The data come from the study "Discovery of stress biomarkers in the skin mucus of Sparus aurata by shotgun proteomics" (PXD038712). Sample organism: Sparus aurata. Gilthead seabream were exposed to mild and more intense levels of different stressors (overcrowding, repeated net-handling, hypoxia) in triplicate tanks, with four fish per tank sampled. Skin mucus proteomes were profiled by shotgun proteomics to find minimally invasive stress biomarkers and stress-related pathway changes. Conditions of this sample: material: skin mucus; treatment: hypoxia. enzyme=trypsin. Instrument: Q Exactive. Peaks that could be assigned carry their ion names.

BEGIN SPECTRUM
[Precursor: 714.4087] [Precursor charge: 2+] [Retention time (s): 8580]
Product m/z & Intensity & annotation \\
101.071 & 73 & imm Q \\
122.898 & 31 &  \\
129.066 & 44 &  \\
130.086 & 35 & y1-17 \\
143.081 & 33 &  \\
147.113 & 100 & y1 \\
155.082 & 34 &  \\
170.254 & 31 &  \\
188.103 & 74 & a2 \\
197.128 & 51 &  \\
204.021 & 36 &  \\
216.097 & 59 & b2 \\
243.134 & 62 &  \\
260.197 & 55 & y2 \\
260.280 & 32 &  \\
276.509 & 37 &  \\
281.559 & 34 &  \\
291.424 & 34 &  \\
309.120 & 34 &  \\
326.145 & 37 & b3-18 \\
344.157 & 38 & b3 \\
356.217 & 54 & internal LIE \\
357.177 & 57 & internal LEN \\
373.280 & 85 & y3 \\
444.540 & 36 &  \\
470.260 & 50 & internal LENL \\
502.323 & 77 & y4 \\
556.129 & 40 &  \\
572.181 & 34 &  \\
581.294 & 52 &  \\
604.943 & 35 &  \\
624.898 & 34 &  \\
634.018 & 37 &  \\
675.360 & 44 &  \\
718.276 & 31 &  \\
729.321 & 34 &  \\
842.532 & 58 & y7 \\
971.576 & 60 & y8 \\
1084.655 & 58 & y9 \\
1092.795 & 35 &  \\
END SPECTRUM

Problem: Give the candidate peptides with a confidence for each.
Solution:
  NTQLENLIELLK, 0.99